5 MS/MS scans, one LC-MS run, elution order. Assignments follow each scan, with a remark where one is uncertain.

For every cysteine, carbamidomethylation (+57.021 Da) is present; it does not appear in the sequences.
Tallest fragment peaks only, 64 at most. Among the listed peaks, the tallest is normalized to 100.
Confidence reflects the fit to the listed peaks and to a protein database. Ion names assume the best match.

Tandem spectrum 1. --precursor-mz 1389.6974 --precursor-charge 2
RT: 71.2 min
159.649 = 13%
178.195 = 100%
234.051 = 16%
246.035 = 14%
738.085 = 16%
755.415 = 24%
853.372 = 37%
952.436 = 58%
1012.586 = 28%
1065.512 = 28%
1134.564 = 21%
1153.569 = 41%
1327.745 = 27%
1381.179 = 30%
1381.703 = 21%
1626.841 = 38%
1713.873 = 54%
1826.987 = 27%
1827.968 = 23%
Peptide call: no confident match
Observed mass: 2777.380 Da

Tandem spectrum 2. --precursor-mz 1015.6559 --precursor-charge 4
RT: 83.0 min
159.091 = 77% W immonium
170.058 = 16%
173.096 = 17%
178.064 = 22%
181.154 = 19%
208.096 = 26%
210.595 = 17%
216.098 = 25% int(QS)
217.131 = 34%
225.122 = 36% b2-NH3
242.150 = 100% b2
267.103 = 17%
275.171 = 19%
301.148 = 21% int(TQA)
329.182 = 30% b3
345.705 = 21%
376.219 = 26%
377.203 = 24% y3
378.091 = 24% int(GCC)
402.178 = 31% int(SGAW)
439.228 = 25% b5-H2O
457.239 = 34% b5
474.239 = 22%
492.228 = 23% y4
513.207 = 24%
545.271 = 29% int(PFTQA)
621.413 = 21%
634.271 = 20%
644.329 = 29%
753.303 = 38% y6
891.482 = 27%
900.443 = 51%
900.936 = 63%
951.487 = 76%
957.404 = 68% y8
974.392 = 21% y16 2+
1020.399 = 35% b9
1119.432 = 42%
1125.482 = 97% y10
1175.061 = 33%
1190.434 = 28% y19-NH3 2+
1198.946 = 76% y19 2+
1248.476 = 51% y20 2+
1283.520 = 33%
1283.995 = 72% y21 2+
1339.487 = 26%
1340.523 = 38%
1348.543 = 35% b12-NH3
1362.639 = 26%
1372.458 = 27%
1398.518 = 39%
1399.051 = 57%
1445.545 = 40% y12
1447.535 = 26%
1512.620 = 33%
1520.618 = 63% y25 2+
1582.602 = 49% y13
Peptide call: LQSGAWGCCPFTQAVCCEDHIHCCPAGFTCDTQ(+0.98)K (confidence 0.70) or something else (confidence 0.30)
Observed mass: 4058.594 Da

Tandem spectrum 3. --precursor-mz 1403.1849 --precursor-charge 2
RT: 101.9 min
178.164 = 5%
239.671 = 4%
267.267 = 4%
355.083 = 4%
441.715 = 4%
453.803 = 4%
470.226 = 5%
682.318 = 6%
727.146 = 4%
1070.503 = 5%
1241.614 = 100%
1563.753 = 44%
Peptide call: no reliable match
Observed mass: 2804.355 Da

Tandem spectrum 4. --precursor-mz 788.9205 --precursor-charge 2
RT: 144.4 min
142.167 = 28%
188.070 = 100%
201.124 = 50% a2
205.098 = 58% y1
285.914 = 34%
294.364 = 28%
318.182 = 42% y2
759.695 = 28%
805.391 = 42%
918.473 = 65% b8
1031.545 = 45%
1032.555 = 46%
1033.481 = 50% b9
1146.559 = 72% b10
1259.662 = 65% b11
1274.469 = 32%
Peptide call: DIPNILDHDLIIW (confidence 0.90)
Modified residues: none | Error: -2.1 ppm | Intensity explained: 51% | Cleavages seen: 5 of 12 | Protein: Inositol polyphosphate 5-phosphatase K (INPP5K, Q9BT40) | Organism: Homo sapiens | Observed mass: 1575.826 Da | Cleavage: one end was not made by the enzyme

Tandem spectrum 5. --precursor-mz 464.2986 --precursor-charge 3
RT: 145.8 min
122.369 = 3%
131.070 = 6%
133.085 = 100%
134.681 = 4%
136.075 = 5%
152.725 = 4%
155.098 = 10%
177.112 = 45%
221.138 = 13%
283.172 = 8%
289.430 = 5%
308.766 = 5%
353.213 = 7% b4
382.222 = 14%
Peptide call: LPAALLRRPGLGR as its M+1 isotope (confidence 0.35) or something else (confidence 0.65)
Observed mass: 1389.874 Da (M+1 peak)

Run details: The biological material was derived from Homo sapiens. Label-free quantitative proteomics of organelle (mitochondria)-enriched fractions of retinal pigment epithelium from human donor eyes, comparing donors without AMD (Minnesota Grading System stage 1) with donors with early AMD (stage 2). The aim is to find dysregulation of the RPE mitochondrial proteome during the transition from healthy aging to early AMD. Experimental condition: material: retinal pigment epithelium, organelle-enriched fraction; clinical group: early AMD (Minnesota Grading System stage 2). Enzymatic digestion was performed using trypsin. MS instrument: Orbitrap Fusion Lumos.